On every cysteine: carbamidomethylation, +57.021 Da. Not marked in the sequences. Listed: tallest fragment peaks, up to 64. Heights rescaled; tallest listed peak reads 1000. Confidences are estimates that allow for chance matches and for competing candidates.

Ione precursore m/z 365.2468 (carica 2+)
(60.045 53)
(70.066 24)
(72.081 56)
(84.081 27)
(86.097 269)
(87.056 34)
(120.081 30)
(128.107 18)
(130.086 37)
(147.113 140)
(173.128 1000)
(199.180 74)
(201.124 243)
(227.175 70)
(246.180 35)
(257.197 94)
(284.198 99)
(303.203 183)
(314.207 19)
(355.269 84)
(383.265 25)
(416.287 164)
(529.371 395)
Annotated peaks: {"147.113": "y1+ +K", "246.180": "y2+ +V", "303.203": "y3+ +G", "416.287": "y4+ +L", "529.371": "y5+ +L", "201.124": "b2+ +SL", "314.207": "b3+ +L", "130.086": "y1-NH3+", "60.045": "a1+", "173.128": "a2+", "199.180": "internal LL-CO", "227.175": "internal LL", "284.198": "internal LLG", "383.265": "internal LLGV", "72.081": "V immonium", "84.081": "K-NH3 immonium", "86.097": "L/I immonium"}
Best hit: SLLLGVK (prob. 0.99)
Mods: none | Chemical formula: C34H64N8O9 | Calculated mass: 728.4796 Da | Mass error: -0.8 ppm | Share of listed intensity explained: 91% | Cleavages seen: 5 of 6 | Source protein: Uncharacterized protein (SMACR_03499, A0A8S8ZHW5)

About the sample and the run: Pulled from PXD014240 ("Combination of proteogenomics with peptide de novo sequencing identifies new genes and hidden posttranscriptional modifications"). The biological source of the sample is Sordaria macrospora. Conditions of this sample: strain: R19027 (wild type); genotype: wild type; genome: PRJNA391581; material: mycelium; time: 7 days; medium: BMM liquid medium; method: trypsin digestion, pH 8. The proteins had been digested by trypsin.